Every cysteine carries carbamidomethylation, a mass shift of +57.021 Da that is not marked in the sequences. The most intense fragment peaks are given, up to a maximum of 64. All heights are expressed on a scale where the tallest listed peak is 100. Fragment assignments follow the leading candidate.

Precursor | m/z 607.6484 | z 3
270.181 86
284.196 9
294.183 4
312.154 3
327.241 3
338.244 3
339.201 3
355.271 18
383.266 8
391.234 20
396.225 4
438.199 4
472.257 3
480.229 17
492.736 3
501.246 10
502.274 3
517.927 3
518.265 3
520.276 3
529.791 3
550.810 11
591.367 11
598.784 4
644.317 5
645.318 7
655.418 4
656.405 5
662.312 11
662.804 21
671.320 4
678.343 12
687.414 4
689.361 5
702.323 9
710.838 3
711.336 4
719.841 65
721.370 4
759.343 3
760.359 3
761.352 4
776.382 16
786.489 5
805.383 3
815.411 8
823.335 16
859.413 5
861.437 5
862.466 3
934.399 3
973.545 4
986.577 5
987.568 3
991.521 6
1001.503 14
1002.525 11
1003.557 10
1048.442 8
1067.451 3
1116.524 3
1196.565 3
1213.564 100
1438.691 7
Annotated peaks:
- y2 +FK, 294.183
- y3 +P, 391.234
- y4 +E, 520.276
- y6 +SA, 678.343
- y7 +H, 815.411
- y8^2 +W, 501.246
- y9 +D, 1116.524
- y10 +P, 1213.564
- y11^2 +Q, 671.320
- y12 +P, 1438.691
- y12^2, 719.841
- y13^2 +L, 776.382
- y13^3, 517.927
- y15^2 +GL, 861.437
- b3 +VGL, 270.181
- b4 +L, 383.266
- y4-H2O, 502.274
- y8-NH3^2, 492.736
- y11-H2O^2, 662.312
- y11-NH3^2, 662.804
- y12-H2O^2, 710.838
- y12-NH3^2, 711.336
- b7-H2O, 687.414
- a4, 355.271
- int. GLL, 284.196
- int. LPQ, 339.201
- int. PQPD, 438.199
- y13^3+i, 518.265
Call: VGLLPQPDWHSAEPFK
Estimated probability: 99%
Modifications: none; Explained intensity: 67%; Bond coverage: 12 of 15; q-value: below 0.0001; Taxon: Myxococcus xanthus; Measured neutral mass: 1819.923 Da; Order taken from the database: G2-L3, S11-A12, F15-K16

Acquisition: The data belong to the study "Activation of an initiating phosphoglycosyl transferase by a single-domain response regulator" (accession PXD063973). Organism of origin: Myxococcus xanthus DK 1622. Conditions of this sample: strain: DK1622 background; material: cells. Digestion was done with trypsin. Mass spectrometer Orbitrap Exploris 480, fragmentation HCD.